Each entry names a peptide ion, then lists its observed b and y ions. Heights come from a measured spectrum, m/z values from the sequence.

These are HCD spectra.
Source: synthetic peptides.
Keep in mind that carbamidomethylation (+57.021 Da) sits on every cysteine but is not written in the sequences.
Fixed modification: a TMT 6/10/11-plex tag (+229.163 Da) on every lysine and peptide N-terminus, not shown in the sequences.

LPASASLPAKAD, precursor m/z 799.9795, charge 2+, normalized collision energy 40
• 730.43 (100) = y(5)
• 343.25 (97) = b(1)
• 756.45 (22) = b(6)
• 1256.70 (20) = y(11)
• 562.34 (16) = y(3)
• 598.38 (11) = b(4)
• 669.41 (10) = b(5)
• 843.51 (10) = y(6)
• 869.53 (10) = b(7)
• 511.34 (8) = b(3)
• 930.55 (8) = y(7)
• 633.38 (6) = y(4)
• 697.94 (6) = b(10)++
• 1088.61 (6) = y(9)
• 440.31 (5) = b(2)
• 1001.58 (4) = y(8)
• 1159.65 (3) = y(10)
• 733.46 (2) = b(11)++
• 1037.62 (2) = b(9)
• 966.58 (1) = b(8)

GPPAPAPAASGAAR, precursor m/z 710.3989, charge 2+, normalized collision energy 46
• 287.19 (100) = b(1)
• 552.33 (66) = b(4)
• 868.46 (58) = y(10)
• 175.12 (55) = y(1)
• 700.37 (47) = y(8)
• 720.42 (47) = b(6)
• 384.24 (41) = b(2)
• 1036.55 (32) = y(12)
• 1133.61 (18) = y(13)
• 939.50 (16) = y(11)
• 350.69 (14) = y(8)++
• 532.28 (14) = y(6)
• 374.21 (13) = y(4)
• 461.25 (12) = y(5)
• 771.41 (12) = y(9)
• 603.32 (8) = y(7)
• 246.16 (5) = y(2)
• 481.30 (4) = b(3)
• 567.31 (4) = y(13)++
• 649.39 (4) = b(5)
• 317.19 (3) = y(3)
• 434.74 (1) = y(10)++
• 1103.60 (1) = b(11)

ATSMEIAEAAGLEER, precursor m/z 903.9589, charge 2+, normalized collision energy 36
• 749.37 (100) = b(5)
• 304.16 (89) = y(2)
• 175.12 (82) = y(1)
• 301.21 (77) = b(1)
• 745.38 (51) = y(7)
• 862.45 (45) = b(6)
• 402.26 (43) = b(2)
• 489.29 (41) = b(3)
• 620.33 (31) = b(4)
• 933.49 (30) = b(7)
• 945.46 (27) = y(9)
• 1058.55 (25) = y(10)
• 1062.53 (25) = b(8)
• 603.31 (18) = y(5)
• 674.35 (16) = y(6)
• 1133.57 (15) = b(9)
• 1187.59 (14) = y(11)
• 874.43 (13) = y(8)
• 1405.66 (12) = y(13)
• 1506.71 (10) = y(14)
• 1261.63 (9) = b(11)
• 1318.63 (9) = y(12)
• 433.20 (8) = y(3)
• 1204.61 (8) = b(10)
• 546.29 (6) = y(4)
• 1374.71 (2) = b(12)
• 1503.76 (2) = b(13)
• 1632.80 (2) = b(14)

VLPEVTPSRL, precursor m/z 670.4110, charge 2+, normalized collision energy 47
• 329.24 (100) = b(1)
• 442.32 (47) = b(2)
• 668.42 (24) = b(4)
• 898.50 (12) = y(8)
• 472.29 (11) = y(4)
• 672.40 (6) = y(6)
• 288.20 (5) = y(2)
• 767.49 (5) = b(5)
• 573.34 (3) = y(5)
• 1011.58 (3) = y(9)
• 801.45 (2) = y(7)
• 868.53 (2) = b(6)
• 375.24 (1) = y(3)
• 539.38 (1) = b(3)

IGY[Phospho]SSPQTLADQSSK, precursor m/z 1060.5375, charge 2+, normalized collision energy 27
• 678.40 (100) = y(4)
• 343.25 (49) = b(1)
• 1442.68 (44) = b(11)
• 864.46 (37) = y(6)
• 817.37 (34) = b(5)
• 1303.71 (34) = y(10)
• 793.43 (26) = y(5)
• 376.28 (23) = y(1)
• 550.34 (19) = y(3)
• 463.31 (17) = y(2)
• 643.31 (17) = b(3)
• 977.55 (15) = y(7)
• 1078.59 (15) = y(8)
• 1777.82 (15) = y(14)
• 1327.65 (13) = b(10)
• 730.34 (12) = b(4)
• 400.28 (10) = b(2)
• 1256.61 (9) = b(9)
• 1390.74 (9) = y(11)
• 1570.74 (8) = b(12)
• 1477.77 (7) = y(12)
• 889.41 (4) = y(14)++
• 1143.53 (4) = b(8)
• 652.36 (3) = y(10)++

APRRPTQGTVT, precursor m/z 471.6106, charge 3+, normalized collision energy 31
• 597.85 (100) = b(9)++
• 120.07 (62) = y(1)
• 647.38 (48) = b(10)++
• 547.33 (14) = b(8)++
• 219.13 (11) = y(2)
• 355.73 (11) = b(4)++
• 454.79 (6) = b(6)++
• 301.21 (5) = b(1)
• 518.81 (5) = b(7)++
• 277.68 (3) = b(3)++
• 556.81 (3) = y(10)++
• 703.36 (3) = y(7)
• 859.46 (2) = y(8)

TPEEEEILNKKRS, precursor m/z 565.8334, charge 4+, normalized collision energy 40
• 644.04 (100) = y(12)+++
• 331.22 (94) = b(1)
• 557.31 (66) = b(3)
• 439.63 (58) = y(7)+++
• 686.36 (51) = b(4)
• 482.64 (40) = y(8)+++
• 525.66 (35) = y(9)+++
• 602.40 (34) = y(6)++
• 815.40 (31) = b(5)
• 944.44 (28) = b(6)
• 658.94 (25) = y(7)++
• 723.46 (24) = y(8)++
• 568.67 (20) = y(10)+++
• 965.55 (19) = y(12)++
• 545.86 (16) = y(5)++
• 852.51 (16) = y(10)++
• 787.99 (15) = y(9)++
• 917.03 (12) = y(11)++
• 667.06 (7) = b(11)+++
• 262.15 (4) = y(2)
• 401.94 (4) = y(6)+++
• 488.84 (4) = y(4)++
• 611.69 (4) = y(11)+++
• 1057.53 (4) = b(7)
• 310.21 (3) = y(3)++
• 326.23 (3) = y(4)+++
• 364.24 (3) = y(5)+++
• 428.27 (2) = b(2)
• 1170.61 (2) = b(8)

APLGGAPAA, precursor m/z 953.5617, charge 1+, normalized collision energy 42
• 301.21 (100) = b(1)
• 258.14 (30) = y(3)
• 625.39 (29) = b(5)
• 568.37 (21) = b(4)
• 398.26 (20) = b(2)
• 511.34 (12) = b(3)
• 696.42 (5) = b(6)
• 161.09 (2) = y(2)
• 329.18 (2) = y(4)

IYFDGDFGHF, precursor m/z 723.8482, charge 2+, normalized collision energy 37
• 940.46 (100) = b(6)
• 1144.55 (51) = b(8)
• 768.41 (42) = b(4)
• 303.15 (32) = y(2)
• 343.25 (30) = b(1)
• 506.32 (30) = b(2)
• 1087.53 (24) = b(7)
• 653.39 (16) = b(3)
• 360.17 (11) = y(3)
• 825.43 (9) = b(5)
• 507.24 (8) = y(4)
• 679.28 (5) = y(6)
• 641.31 (3) = b(9)++
• 794.31 (3) = y(7)
• 166.09 (2) = y(1)
• 1104.44 (2) = y(9)

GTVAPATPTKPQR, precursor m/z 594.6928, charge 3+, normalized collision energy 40
• 558.34 (100) = b(4)
• 487.31 (53) = b(3)
• 955.59 (36) = y(6)
• 1224.73 (30) = y(9)
• 175.12 (25) = y(1)
• 388.24 (24) = b(2)
• 478.30 (24) = y(6)++
• 612.87 (23) = y(9)++
• 726.43 (22) = b(6)
• 400.23 (21) = y(3)
• 827.48 (12) = b(7)
• 287.19 (9) = b(1)
• 648.39 (9) = y(10)++
• 691.92 (7) = b(10)++
• 804.48 (7) = b(12)++
• 1295.76 (7) = y(10)
• 1056.64 (6) = y(7)
• 1127.67 (6) = y(8)
• 528.82 (5) = y(7)++
• 655.40 (5) = b(5)
• 858.54 (5) = y(5)
• 740.45 (4) = b(11)++
• 379.25 (3) = y(4)++
• 757.49 (3) = y(4)
• 697.92 (2) = y(11)++
• 748.44 (2) = y(12)++
• 1025.58 (2) = b(9)
• 564.34 (1) = y(8)++
• 1394.83 (1) = y(11)